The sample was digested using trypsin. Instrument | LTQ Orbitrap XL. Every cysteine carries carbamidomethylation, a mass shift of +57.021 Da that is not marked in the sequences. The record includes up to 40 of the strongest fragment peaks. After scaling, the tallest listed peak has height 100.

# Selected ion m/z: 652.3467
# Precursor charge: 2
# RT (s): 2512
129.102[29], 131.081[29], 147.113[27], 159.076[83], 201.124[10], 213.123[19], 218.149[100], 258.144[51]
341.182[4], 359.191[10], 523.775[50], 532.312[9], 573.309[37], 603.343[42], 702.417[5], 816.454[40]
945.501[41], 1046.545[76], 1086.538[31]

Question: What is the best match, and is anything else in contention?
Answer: SAVTENVAKADAK 99%

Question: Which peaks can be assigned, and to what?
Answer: 218.149 [y2], 159.076 [b2], 1046.545 [y10], 258.144 [b3], 523.775 [y10++], 603.343 [y6], 945.501 [y9], 816.454 [y8], 573.309 [y11++], 1086.538 [b11], 129.102 [y1-H2O], 131.081 [a2], 147.113 [y1], 359.191 [b4], 201.124 [y2-NH3], 532.312 [y5], 702.417 [y7], 341.182 [b4-H2O]

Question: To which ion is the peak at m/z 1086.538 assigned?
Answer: You are looking at b11 at m/z 1086.538, which corresponds to the first 11 residues (SAVTENVAKAD), charge 1+.